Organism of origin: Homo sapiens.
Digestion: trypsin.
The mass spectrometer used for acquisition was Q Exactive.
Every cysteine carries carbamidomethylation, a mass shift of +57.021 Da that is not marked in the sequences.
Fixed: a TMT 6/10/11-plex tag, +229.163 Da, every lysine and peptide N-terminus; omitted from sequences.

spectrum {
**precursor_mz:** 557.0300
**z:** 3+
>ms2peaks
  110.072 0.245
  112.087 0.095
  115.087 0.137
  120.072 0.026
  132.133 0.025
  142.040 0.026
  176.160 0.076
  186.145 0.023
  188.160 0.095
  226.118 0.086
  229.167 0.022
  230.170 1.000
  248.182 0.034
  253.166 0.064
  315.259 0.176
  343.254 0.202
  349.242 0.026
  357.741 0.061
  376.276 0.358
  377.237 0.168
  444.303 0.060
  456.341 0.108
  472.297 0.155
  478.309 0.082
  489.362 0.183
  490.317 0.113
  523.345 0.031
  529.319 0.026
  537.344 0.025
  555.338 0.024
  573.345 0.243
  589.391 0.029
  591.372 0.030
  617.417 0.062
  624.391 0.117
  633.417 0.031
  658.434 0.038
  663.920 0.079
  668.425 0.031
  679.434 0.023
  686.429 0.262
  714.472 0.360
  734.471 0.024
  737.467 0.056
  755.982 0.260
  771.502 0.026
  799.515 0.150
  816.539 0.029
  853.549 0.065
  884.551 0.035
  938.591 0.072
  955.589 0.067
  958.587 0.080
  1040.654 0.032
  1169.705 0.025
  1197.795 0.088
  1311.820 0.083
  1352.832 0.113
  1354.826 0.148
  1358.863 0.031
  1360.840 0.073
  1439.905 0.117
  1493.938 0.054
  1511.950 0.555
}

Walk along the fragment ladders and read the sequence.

The precursor ion (m/z 557.0300, charge 3+) has a neutral mass of 1668.068 Da.

y series, read from the C-terminus, beginning at water plus a proton (19.018):
y1 376.276: +357.258 = K(+229.16)
y2 489.362: +113.086 = L/I
y3 617.417: +128.055 = Q
y4 714.472: +97.055 = P
y? 1197.795: +483.323 = an unassigned stretch
How far from the last y ion to MH+? 471.28 = a gap that may be E + L/I, or N + Q, after taking off the terminal +229.16 (this step gives no order)

b series, reading in from the N-terminus, initial value a proton (1.007):
b1 343.254: +342.247 = L/I with the terminal +229.16
b2 472.297: +129.043 = E
b3 573.345: +101.048 = T
b4 686.429: +113.084 = L/I
b5 799.515: +113.086 = L/I

From b 799.515, y 714.472 and the neutral mass: 156.10 = R

matched_peptide = LETLLRPQLK; calculated_mass = 1668.070 Da. The mass differences alone cannot distinguish L from I.

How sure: high, 99%
Peak assignments:
cleaved tag: 230.170
y4: 714.472
y1: 376.276
b4: 686.429
b3: 573.345
b1: 343.254
y2: 489.362
a1: 315.259
b2: 472.297
b5: 799.515
imm(R-17): 112.087
y8: 1197.795
b6^2: 478.309
y9^2: 663.920
b6-17: 938.591
y5-17: 853.549
y3: 617.417
y4^2: 357.741
a2: 444.303
a4: 658.434
b4-18: 668.425
b3-18: 555.338